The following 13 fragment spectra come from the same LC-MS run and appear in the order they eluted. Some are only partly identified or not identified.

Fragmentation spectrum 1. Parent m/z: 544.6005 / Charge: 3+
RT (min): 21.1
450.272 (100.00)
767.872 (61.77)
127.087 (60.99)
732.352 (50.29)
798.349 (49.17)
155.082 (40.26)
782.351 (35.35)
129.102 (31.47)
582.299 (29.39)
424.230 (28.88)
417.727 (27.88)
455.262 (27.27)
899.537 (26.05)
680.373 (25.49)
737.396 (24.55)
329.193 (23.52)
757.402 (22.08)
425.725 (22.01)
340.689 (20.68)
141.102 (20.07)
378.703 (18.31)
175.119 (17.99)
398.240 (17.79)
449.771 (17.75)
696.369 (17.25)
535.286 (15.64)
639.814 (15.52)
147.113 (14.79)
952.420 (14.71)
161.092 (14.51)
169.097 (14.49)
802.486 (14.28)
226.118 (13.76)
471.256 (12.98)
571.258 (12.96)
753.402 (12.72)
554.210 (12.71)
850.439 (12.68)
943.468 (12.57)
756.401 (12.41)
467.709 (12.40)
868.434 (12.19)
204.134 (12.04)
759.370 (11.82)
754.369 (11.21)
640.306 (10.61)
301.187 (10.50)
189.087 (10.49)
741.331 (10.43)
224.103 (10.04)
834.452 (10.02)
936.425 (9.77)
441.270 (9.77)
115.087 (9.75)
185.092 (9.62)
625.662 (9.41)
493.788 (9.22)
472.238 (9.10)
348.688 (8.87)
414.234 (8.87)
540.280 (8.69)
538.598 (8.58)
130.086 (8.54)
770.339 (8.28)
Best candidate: NGERGGP(ox)GGPGPQGPPGK (fair)
Fragment matches: 798.349 b9, 129.102 y1-H2O, 417.727 y9^2+, 455.262 y5, 680.373 y7, 737.396 y8, 340.689 y7^2+, 398.240 y4, 147.113 y1, 952.420 b11, 571.258 b6, 467.709 b11-H2O^2+, 204.134 y2, 759.370 y17^2+, 301.187 y3, 741.331 b8, 834.452 y9, 538.598 parent-H2O^3+, 130.086 y1-NH3

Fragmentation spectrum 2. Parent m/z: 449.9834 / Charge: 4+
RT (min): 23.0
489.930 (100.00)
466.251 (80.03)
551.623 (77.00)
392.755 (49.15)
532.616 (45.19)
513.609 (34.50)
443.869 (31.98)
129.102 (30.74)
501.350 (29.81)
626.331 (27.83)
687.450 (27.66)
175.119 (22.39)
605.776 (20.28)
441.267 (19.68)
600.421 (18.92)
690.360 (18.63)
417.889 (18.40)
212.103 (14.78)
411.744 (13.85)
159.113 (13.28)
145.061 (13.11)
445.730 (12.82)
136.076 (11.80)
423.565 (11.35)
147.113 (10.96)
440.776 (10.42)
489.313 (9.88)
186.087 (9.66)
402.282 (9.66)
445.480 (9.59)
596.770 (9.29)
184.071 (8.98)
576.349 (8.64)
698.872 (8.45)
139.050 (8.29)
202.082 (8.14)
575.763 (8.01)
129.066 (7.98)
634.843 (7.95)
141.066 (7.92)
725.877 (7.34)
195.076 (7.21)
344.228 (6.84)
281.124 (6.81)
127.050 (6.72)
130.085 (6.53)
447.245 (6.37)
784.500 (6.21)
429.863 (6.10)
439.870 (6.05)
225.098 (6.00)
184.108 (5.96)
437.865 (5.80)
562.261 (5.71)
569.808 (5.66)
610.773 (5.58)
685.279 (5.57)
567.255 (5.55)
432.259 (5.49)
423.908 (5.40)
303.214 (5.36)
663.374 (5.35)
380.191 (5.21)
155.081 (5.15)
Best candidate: GSGGAAGAP(ox)GERGRTGPLGR (speculative)
Fragment matches: 489.930 y15^3+, 466.251 y14^3+, 551.623 y18^3+, 532.616 y17^3+, 513.609 y16^3+, 626.331 y12-NH3^2+, 175.119 y1, 690.360 y14-NH3^2+, 145.061 b2, 445.730 parent-NH3^4+, 423.565 y12^3+, 186.087 GGA internal, 445.480 parent-H2O^4+, 184.071 b3-H2O, 698.872 y14^2+, 202.082 b3, 129.066 GA internal, 634.843 y12^2+, 725.877 y15-NH3^2+, 127.050 b2-H2O, 447.245 y13^3+, 569.808 y11-NH3^2+, 155.081 GP internal

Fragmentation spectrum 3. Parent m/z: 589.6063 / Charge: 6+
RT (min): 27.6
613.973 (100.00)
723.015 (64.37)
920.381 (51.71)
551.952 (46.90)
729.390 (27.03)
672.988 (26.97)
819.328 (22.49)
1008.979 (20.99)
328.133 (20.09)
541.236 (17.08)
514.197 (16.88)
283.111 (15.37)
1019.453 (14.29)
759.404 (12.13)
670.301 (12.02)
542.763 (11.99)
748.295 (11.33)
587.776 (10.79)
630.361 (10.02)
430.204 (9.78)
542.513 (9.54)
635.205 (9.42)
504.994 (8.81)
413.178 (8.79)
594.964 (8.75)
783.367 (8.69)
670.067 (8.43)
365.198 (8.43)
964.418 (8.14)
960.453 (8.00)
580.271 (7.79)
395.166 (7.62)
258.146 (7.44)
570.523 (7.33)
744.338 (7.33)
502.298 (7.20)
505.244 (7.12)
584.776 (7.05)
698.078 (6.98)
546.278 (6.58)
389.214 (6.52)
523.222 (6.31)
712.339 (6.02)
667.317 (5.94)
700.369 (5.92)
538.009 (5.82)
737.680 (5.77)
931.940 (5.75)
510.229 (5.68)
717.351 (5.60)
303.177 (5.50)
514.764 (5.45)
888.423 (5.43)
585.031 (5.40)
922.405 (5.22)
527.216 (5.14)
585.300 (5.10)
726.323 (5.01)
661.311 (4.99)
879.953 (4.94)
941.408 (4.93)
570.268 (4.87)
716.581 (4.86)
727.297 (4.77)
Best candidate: HSTSQEGQDTIHGHPGSSSGGRQGSHYEQLVDR selected as M+1 (good)
Fragment matches: 672.988 y19^3+, 1008.979 y19^2+, 541.236 b5, 759.404 y6, 630.361 y5, 413.178 b4, 783.367 y22^3+, 960.453 y18^2+, 395.166 b4-H2O, 502.298 y4, 389.214 y3, 523.222 b5-H2O, 737.680 y21^3+, 931.940 y17^2+, 888.423 y16^2+, 922.405 b18^2+, 527.216 b10-H2O^2+, 727.297 b7

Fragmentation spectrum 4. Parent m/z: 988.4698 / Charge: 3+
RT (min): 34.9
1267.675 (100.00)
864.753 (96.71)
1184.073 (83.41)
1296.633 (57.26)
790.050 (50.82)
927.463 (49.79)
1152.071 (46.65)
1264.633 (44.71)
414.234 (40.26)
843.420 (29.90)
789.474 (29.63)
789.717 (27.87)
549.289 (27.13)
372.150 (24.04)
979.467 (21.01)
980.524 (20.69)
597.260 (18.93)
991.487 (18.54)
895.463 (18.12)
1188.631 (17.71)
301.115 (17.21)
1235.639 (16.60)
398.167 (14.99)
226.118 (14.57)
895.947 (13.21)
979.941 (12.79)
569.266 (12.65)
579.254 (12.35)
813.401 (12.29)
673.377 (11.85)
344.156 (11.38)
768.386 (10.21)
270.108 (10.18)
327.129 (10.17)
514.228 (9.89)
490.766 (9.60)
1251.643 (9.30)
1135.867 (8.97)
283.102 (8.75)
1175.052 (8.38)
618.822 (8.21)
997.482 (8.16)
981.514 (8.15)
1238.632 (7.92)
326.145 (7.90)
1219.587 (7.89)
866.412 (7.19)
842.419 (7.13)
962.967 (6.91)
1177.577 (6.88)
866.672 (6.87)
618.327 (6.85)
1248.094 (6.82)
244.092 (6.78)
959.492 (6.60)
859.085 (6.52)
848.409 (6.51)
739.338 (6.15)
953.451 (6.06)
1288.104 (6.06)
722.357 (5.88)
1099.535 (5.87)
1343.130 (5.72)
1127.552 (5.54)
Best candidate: GDAGAPGAP(ox)GSQGAP(ox)GLQGM(ox)P(ox)GERGAAGLP(ox)GPK (speculative)
Fragment matches: 1184.073 y25^2+, 1296.633 y28^2+, 927.463 y19^2+, 1152.071 y25-CH4SO^2+, 414.234 y4, 372.150 b5, 597.260 b8, 991.487 y21^2+, 895.463 y19-CH4SO^2+, 301.115 b4, 226.118 GAP internal, 569.266 a8, 579.254 b8-H2O, 344.156 a5, 283.102 b4-H2O, 1175.052 y25-H2O^2+, 1238.632 y13, 1219.587 y26^2+, 842.419 y17^2+, 962.967 y20^2+, 1248.094 y27^2+, 244.092 b3, 959.492 y21-CH4SO^2+, 1288.104 y28-NH3^2+, 1127.552 y24^2+

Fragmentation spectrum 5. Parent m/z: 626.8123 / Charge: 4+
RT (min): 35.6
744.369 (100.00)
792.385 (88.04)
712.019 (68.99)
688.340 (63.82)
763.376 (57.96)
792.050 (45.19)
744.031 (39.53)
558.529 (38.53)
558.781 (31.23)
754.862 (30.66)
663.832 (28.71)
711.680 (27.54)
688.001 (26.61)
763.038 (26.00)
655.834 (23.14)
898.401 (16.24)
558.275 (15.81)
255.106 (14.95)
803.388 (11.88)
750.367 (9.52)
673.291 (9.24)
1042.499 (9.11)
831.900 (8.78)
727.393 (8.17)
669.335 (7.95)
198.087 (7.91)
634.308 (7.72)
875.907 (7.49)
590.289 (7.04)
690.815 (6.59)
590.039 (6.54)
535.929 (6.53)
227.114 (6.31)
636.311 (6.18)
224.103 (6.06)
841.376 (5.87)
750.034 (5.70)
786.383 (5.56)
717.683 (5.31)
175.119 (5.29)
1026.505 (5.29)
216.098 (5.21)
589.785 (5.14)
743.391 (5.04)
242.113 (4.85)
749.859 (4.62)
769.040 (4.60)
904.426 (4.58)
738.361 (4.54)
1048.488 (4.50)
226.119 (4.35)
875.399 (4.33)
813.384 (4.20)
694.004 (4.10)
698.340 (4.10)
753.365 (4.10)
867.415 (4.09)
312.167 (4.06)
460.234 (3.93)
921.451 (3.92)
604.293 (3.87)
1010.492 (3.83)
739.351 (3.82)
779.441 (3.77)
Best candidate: GASGPAGVRGPNGDAGRP(ox)GEPGLMGPR selected as M+1 (tentative) / GASGPAGVRGPNGDAGRPGEP(ox)GLMGPR selected as M+1 (speculative)
These differ only in where the modification sits.
Fragment matches for the leading candidate: 744.369 y23^3+, 792.385 y25^3+, 712.019 y22^3+, 688.340 y21^3+, 763.376 y24^3+, 655.834 y13^2+, 255.106 b4-H2O, 727.393 y7, 669.335 y20^3+, 198.087 b3-H2O, 875.907 y18^2+, 636.311 y19^3+, 224.103 SGP-H2O internal, 175.119 y1, 1026.505 y10, 216.098 b3, 242.113 SGP internal, 226.119 GPA internal, 867.415 y18-NH3^2+, 312.167 y3-NH3, 460.234 y4

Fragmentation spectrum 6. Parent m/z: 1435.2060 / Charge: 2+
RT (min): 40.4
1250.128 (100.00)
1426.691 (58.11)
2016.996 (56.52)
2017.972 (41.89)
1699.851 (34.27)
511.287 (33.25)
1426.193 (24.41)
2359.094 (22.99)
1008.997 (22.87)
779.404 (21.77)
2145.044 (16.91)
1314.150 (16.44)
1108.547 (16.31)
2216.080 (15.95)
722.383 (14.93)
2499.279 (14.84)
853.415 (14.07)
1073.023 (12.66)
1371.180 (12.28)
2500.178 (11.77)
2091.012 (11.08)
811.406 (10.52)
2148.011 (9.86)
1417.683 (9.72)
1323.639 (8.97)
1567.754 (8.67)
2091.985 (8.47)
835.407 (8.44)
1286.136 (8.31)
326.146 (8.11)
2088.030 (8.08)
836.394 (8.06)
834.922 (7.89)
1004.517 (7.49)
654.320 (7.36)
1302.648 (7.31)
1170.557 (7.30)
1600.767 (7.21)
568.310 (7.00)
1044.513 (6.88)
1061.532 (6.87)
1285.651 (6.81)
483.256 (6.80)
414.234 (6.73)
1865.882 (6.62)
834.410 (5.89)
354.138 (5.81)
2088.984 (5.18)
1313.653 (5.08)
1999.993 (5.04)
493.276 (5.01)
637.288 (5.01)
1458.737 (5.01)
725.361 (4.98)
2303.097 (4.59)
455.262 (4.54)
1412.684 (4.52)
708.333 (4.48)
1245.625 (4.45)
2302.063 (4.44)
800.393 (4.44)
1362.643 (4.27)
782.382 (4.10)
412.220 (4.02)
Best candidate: GANGAP(ox)GIAGAP(ox)GFP(ox)GARGPSGPQGPGGPP(ox)GPK (fair)
Fragment matches: 1250.128 y28^2+, 1426.691 parent-NH3^2+, 2016.996 y22, 1699.851 y19, 511.287 y5, 1426.193 parent-H2O^2+, 2359.094 b28, 1008.997 y22^2+, 779.404 y9, 2145.044 y24, 1314.150 y30^2+, 1108.547 y25^2+, 2216.080 y25, 722.383 y8, 2499.279 y28, 853.415 b11, 1073.023 y24^2+, 1371.180 y31^2+, 2091.012 b24, 2148.011 b25, 1567.754 b18, 835.407 b11-H2O, 2088.030 y23, 836.394 b11-NH3, 1004.517 y11, 654.320 b8, 1302.648 y15, 1170.557 b14, 568.310 y6, 1044.513 y23^2+, 1061.532 y12, 1285.651 y29^2+, 483.256 P(ox)GIAGA internal, 414.234 y4, 1865.882 b22, 354.138 b5-NH3, 1999.993 y22-NH3, 637.288 b8-NH3, 1458.737 y16, 725.361 b9, 708.333 b9-NH3, 1245.625 y14, 2302.063 b27, 1362.643 y31-NH3^2+, 782.382 b10, 412.220 P(ox)GIAG internal

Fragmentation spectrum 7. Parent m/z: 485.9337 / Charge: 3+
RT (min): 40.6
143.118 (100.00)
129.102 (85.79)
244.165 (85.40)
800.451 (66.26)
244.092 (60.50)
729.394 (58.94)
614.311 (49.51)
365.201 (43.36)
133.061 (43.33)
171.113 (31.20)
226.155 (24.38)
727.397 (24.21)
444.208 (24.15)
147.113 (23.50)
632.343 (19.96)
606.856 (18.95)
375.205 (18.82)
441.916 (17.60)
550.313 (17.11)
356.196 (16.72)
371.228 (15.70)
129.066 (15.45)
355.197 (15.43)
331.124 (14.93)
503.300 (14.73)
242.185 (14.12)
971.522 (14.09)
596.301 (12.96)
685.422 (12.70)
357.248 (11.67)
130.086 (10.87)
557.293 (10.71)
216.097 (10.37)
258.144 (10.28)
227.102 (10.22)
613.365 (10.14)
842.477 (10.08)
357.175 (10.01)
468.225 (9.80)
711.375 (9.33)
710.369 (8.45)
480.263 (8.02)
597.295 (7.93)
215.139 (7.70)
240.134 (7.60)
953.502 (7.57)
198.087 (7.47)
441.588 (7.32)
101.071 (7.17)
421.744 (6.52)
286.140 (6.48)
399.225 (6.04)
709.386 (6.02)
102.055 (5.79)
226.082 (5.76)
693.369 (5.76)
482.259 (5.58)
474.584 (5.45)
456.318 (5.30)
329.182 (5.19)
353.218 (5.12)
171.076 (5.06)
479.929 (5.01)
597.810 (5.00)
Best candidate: N(deam)QLKELPEKMPK (fair) / NQ(deam)LKELPEKMPK (speculative)
These differ only in where the modification sits.
Fragment matches for the leading candidate: 129.102 y1-H2O, 244.165 y2, 244.092 b2, 729.394 y6, 614.311 b5, 365.201 y6^2+, 226.155 y2-H2O, 727.397 b6, 147.113 y1, 632.343 y5, 606.856 y10^2+, 375.205 y3, 550.313 y9^2+, 356.196 y6-H2O^2+, 371.228 LKE internal, 355.197 b6-H2O^2+, 503.300 y4, 242.185 LK internal, 971.522 y8, 596.301 b5-H2O, 130.086 y1-NH3, 216.097 a2, 258.144 KE internal, 227.102 PE internal, 842.477 y7, 357.175 b3, 710.369 b6-NH3, 480.263 parent-NH3^3+, 240.134 KE-H2O internal, 101.071 imm(Q), 421.744 y7^2+, 709.386 b6-H2O, 102.055 imm(E), 226.082 b2-H2O, 329.182 a3, 353.218 LKE-H2O internal, 479.929 parent-H2O^3+, 597.810 b10-H2O^2+

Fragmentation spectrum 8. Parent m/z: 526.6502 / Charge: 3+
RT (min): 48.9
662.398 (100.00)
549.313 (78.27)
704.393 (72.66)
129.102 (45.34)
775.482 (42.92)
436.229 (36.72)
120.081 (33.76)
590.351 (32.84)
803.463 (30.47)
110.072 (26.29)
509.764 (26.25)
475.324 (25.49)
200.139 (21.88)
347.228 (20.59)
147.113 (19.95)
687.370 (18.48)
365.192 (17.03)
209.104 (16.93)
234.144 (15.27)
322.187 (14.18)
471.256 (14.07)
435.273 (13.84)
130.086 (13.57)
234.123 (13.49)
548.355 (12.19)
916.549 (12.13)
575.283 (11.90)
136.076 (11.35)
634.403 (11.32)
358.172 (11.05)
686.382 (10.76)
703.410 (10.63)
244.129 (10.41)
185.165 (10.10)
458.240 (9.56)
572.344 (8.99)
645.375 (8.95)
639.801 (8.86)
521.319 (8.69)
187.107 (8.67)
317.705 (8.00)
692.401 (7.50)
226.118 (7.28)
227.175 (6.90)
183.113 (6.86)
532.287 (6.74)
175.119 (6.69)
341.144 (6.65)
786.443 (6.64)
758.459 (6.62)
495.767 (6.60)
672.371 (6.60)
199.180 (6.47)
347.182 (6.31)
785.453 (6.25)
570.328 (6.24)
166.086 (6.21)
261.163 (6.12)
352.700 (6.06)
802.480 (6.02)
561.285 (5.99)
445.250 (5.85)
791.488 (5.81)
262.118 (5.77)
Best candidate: NLHALILVNN(deam)KISK (good)
Fragment matches: 662.398 b6, 549.313 b5, 704.393 y6, 129.102 y1-H2O, 775.482 b7, 436.229 b4, 590.351 y5, 803.463 y7, 110.072 imm(H), 475.324 y4, 200.139 a2, 347.228 y3, 147.113 y1, 687.370 y6-NH3, 365.192 b3, 209.104 HA internal, 234.144 y2, 322.187 LHA internal, 471.256 NN(deam)KI internal, 435.273 LHAL internal, 130.086 y1-NH3, 916.549 y8, 634.403 a6, 358.172 NN(deam)K internal, 686.382 y6-H2O, 244.129 N(deam)K internal, 572.344 y5-H2O, 645.375 b6-NH3, 521.319 a5, 227.175 LI internal, 532.287 b5-NH3, 758.459 b7-NH3, 199.180 LI-CO internal, 347.182 b3-H2O, 785.453 y7-H2O, 352.700 y6^2+

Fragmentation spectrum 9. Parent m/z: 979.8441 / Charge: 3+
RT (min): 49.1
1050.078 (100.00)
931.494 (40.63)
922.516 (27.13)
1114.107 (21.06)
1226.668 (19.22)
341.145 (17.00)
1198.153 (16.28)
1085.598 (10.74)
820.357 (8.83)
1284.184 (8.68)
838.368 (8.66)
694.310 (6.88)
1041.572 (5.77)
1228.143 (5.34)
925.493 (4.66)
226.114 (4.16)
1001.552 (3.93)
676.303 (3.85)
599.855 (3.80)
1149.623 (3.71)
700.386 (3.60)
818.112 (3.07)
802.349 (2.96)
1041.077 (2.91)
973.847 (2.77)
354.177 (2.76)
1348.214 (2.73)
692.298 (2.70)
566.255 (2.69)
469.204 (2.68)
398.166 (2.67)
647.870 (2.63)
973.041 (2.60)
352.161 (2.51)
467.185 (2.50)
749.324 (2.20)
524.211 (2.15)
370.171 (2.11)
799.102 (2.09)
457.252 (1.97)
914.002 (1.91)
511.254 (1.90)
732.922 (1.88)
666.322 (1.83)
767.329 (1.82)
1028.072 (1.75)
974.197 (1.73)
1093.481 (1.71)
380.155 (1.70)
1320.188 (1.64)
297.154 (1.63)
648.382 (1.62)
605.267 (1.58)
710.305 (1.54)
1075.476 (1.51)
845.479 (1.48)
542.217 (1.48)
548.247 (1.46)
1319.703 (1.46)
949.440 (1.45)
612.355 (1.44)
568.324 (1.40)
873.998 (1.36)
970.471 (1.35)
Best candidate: GSPGADGPAGAPGTPGPQGIAGQRGVVGLPGQR selected as M+1 (firm)
Fragment matches: 1050.078 y22^2+, 931.494 y31^3+, 922.516 y19^2+, 1114.107 y24^2+, 1226.668 y27^2+, 341.145 PGAD internal, 1198.153 y26^2+, 1085.598 y23^2+, 820.357 b11-H2O, 1284.184 y28^2+, 838.368 b11, 1041.572 y22-NH3^2+, 1001.552 y21^2+, 1149.623 y25^2+, 1041.077 y22-H2O^2+, 973.847 parent-NH3^3+, 1348.214 y30^2+, 692.298 b9-H2O, 398.166 PGADG internal, 647.870 y13^2+, 973.041 y20^2+, 352.161 b5-H2O, 467.185 b6-H2O, 749.324 b10-H2O, 524.211 b7-H2O, 370.171 b5, 457.252 y4, 914.002 y19-NH3^2+, 732.922 y15^2+, 767.329 b10, 1093.481 b14, 297.154 PAGA internal, 710.305 b9, 1075.476 b14-H2O, 845.479 y17^2+, 542.217 b7, 1319.703 y29^2+, 612.355 y12^2+, 873.998 y18^2+

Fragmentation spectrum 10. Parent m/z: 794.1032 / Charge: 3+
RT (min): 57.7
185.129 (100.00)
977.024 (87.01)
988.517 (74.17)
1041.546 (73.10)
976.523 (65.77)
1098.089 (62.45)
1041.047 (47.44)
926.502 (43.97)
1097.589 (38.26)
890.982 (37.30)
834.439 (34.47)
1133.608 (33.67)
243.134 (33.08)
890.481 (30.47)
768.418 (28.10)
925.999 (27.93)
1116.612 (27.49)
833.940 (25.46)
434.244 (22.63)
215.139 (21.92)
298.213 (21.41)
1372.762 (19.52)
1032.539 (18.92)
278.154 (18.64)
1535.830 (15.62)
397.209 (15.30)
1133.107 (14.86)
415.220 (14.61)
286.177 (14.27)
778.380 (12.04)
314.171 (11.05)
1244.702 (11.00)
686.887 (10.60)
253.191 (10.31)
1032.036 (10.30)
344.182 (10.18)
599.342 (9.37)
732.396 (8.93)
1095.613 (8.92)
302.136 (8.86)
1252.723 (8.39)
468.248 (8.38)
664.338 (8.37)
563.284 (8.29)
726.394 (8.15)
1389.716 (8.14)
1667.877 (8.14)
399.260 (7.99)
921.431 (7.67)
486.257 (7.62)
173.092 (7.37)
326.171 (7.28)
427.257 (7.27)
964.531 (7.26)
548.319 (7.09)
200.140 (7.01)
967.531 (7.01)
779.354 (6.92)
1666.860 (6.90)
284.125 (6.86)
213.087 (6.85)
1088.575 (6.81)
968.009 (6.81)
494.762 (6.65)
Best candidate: LALETALMYGAKKPLNTEGVMK selected as M+2 (firm)
Fragment matches: 185.129 b2, 977.024 y18^2+ 13C, 988.517 y9, 1041.546 y19^2+ 13C, 976.523 y18^2+, 1098.089 y20^2+ 13C, 1041.047 y19^2+, 926.502 y17^2+ 13C, 1097.589 y20^2+, 890.982 y16^2+ 13C, 834.439 y15^2+ 13C, 1133.608 y21^2+ 13C, 243.134 LE internal, 890.481 y16^2+, 768.418 y14^2+, 925.999 y17^2+, 1116.612 y10, 833.940 y15^2+, 434.244 y4, 215.139 LE-CO internal, 298.213 b3, 1372.762 y13, 1032.539 y19-NH3^2+, 278.154 y2, 1535.830 y14, 1133.107 y21^2+, 415.220 ALET internal, 286.177 TAL internal, 778.380 y7, 314.171 ALE internal, 1244.702 y11, 686.887 y13^2+, 1032.036 y19-H2O^2+, 344.182 LET internal, 599.342 b6, 302.136 ETA internal, 664.338 y6, 563.284 y5, 1667.877 y15 13C, 399.260 a4, 173.092 TA internal, 326.171 LET-H2O internal, 427.257 b4, 200.140 AK internal, 1666.860 y15, 284.125 ETA-H2O internal, 1088.575 y20-H2O^2+, 968.009 y18-NH3^2+, 494.762 y9^2+

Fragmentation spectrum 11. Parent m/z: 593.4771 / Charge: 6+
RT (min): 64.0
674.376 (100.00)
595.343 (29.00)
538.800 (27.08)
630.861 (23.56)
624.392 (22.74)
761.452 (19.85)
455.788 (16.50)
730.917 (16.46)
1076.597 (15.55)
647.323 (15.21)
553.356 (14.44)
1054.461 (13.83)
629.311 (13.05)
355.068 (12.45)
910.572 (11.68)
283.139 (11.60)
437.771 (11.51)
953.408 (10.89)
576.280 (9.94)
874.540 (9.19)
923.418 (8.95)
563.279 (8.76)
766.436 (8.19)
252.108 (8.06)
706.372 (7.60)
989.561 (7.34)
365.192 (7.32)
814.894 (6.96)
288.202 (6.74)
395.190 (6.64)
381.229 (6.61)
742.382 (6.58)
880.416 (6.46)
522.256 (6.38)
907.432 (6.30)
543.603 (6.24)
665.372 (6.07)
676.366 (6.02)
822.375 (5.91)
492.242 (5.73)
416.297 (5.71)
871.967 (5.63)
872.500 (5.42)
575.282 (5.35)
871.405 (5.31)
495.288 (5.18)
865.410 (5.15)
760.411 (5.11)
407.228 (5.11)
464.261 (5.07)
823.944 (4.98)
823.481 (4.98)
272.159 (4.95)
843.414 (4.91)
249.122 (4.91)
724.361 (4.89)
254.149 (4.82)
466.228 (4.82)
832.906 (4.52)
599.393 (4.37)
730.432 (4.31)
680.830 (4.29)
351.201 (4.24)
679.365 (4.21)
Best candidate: K(hex)VADALTNAVAHVDDMPNALSALSDLHAHKLR (good)
Fragment matches: 674.376 y12^2+, 595.343 y10^2+, 538.800 y9^2+, 630.861 y11^2+, 624.392 y5, 761.452 y6, 730.917 y13^2+, 1076.597 y9, 647.323 b5, 553.356 y4, 629.311 b5-H2O, 283.139 PNA internal, 437.771 y7^2+, 576.280 b4, 874.540 y7, 766.436 y14^2+, 989.561 y8, 288.202 y2, 381.229 y6^2+, 907.432 b16^2+, 665.372 y12-H2O^2+, 416.297 y3, 495.288 y8^2+, 760.411 b6, 272.159 ALS internal, 254.149 ALS-H2O internal, 832.906 b15-H2O^2+

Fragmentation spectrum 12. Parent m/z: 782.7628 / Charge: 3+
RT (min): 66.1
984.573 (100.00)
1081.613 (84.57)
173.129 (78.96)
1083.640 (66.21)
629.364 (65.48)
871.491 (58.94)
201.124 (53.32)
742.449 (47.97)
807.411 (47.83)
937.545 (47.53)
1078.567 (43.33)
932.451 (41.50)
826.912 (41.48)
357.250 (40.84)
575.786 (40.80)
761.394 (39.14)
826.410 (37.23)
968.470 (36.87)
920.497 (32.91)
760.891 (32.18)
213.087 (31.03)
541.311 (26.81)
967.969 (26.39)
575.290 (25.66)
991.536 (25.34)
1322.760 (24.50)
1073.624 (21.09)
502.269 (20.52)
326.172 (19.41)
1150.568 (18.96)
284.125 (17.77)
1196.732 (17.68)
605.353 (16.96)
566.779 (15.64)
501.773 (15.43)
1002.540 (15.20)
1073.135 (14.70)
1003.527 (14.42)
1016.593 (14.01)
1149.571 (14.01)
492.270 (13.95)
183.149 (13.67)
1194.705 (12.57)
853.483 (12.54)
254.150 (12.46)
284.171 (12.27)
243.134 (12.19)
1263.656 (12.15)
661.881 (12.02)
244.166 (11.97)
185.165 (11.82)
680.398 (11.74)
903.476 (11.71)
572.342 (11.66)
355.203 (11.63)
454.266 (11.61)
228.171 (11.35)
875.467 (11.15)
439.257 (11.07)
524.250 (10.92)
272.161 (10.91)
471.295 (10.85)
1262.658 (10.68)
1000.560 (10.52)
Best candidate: KVTFN(deam)GLNQM(ox)IVIELGTNPLK (fair) / KVTFNGLN(deam)QM(ox)IVIELGTNPLK (speculative)
These differ only in where the modification sits.
Fragment matches for the leading candidate: 984.573 y9, 1083.640 y10, 629.364 y6, 871.491 y8, 742.449 y7, 357.250 y3, 575.786 b10^2+, 502.269 b9^2+, 1150.568 b10, 1196.732 y11, 566.779 b10-H2O^2+, 1003.527 b9, 853.483 y8-H2O, 254.150 LGT-H2O internal, 1263.656 b11, 572.342 y5, 454.266 y4-NH3, 228.171 b2, 875.467 b8, 272.161 LGT internal, 471.295 y4

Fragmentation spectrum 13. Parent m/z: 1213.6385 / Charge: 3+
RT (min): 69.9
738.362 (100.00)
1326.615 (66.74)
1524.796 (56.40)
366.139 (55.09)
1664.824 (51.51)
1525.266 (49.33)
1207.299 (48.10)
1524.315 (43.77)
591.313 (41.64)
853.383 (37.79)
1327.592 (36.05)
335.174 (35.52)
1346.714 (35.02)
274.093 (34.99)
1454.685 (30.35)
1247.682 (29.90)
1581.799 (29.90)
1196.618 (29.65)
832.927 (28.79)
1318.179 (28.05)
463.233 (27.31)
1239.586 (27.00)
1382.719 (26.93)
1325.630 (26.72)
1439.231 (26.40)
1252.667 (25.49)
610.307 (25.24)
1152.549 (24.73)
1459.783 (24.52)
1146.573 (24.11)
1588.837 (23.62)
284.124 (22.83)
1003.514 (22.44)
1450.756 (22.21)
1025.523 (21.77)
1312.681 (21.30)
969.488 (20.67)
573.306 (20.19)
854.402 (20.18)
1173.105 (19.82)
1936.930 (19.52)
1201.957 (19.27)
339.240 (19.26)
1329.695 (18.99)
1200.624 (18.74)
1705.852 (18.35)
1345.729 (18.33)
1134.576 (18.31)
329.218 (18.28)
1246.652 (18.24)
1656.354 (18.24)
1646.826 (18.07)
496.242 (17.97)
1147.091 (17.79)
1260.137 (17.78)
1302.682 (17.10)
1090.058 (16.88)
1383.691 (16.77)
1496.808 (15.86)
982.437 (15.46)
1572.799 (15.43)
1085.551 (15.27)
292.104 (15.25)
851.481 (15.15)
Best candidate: KVTFNGLNQMIVIELGTNPLKSSGIEN(deam)GAFQGMK selected as M+2 (good)
Fragment matches: 738.362 y7, 1326.615 y13, 1664.824 y16, 1207.299 parent-NH3^3+, 853.383 y8, 335.174 y3, 1454.685 y14, 832.927 y16^2+, 1318.179 y25^2+, 463.233 y4, 1239.586 y12, 1439.231 y27^2+, 1252.667 y24^2+, 610.307 y5, 1152.549 y11, 1146.573 y22^2+, 1025.523 y20^2+, 573.306 b5-NH3, 1936.930 y19, 339.240 PLK internal, 1345.729 b12, 329.218 b3, 1246.652 b11, 1646.826 y16-H2O, 1090.058 y21^2+, 982.437 y9, 1572.799 y30-NH3^2+

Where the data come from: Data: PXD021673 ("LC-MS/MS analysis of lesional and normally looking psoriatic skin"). The sample was sourced from Homo sapiens. Punch biopsies homogenised in liquid nitrogen, SDC lysis with TCEP/chloroacetamide, trypsin digestion, SDB-RPS StageTip cleanup; nano-LC on C18 column (55 min gradient), Q Exactive Plus DDA with HCD, label-free MaxQuant quantification. Conditions of this sample: material: healthy skin; clinical group: healthy volunteer. Peptides were produced with trypsin as the protease. Fragment ions were generated by HCD.